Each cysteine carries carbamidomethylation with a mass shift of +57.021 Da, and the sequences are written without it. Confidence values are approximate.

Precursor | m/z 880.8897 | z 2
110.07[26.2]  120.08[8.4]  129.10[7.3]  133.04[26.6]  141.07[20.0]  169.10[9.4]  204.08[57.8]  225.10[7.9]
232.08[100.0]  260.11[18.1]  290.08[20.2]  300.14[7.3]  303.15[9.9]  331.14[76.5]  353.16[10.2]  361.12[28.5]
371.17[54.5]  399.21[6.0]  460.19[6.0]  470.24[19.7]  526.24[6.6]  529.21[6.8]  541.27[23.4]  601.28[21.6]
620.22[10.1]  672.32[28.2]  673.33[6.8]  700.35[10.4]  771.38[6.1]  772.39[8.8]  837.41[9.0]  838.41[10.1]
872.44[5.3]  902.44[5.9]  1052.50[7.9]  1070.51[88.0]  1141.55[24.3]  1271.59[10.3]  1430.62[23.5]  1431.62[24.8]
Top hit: CAVCEAPAMVMAVHSQ 0.99
Mods: only the fixed ones | Elemental formula: C71H117N21O23S4 | Bonds covered: 9 of 15 | Protein's organism: Homo sapiens | Precursor neutral mass: 1759.765 Da
Peaks accounted for:
y3: 371.17
y4: 470.24
y5: 541.27
y6: 672.32
y7: 771.38
y10: 1070.51
y11: 1141.55
y13: 1430.62
b2: 232.08
b3: 331.14
b5: 620.22
y3-H2O: 353.16
y10-H2O: 1052.50
a1: 133.04
a2: 204.08
a3: 303.15
int(AP): 169.10
int(HS): 225.10
int(VC): 260.11
int(CE): 290.08
int(PAM): 300.14
int(CEA): 361.12
int(PAMV): 399.21
int(AVCE): 460.19
imm H: 110.07
y13 isotope: 1431.62

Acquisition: Sample origin: Homo sapiens. The sample: fraction: 06. Peptide fragmentation: HCD.